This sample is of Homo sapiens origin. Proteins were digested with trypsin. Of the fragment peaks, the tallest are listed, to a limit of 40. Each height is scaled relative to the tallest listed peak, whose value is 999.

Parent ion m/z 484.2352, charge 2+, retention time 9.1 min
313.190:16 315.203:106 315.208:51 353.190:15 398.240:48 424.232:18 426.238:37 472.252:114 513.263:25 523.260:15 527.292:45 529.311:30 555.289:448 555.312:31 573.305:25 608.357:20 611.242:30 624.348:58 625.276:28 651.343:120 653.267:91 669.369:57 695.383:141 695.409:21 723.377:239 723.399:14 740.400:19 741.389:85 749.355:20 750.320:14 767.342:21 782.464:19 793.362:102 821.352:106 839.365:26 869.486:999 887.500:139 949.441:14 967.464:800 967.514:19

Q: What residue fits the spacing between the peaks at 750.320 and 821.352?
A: The spacing comes out at 71.032. That corresponds to alanine (A), residue mass 71.037.

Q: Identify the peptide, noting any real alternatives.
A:
#1 SIRDT[Phospho]PAK: secure, 99%

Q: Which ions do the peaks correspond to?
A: 967.464 -> precursor, 555.289 -> b5-98, 723.377 -> b7-98, 472.252 -> b4, 821.352 -> b7, 315.203 -> y3, 793.362 -> a7, 653.267 -> b5, 669.369 -> y6-98, 398.240 -> y4-98, 611.242 -> y5, 625.276 -> a5, 513.263 -> y5-98, 767.342 -> y6, 750.320 -> b6

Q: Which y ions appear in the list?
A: y3, y5 and y6.

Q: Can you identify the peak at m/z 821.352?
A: m/z 821.352 is assigned as b7, that is, the first 7 residues (SIRDTPA), charge 1+.

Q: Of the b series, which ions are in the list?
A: b4, b5, b6 and b7.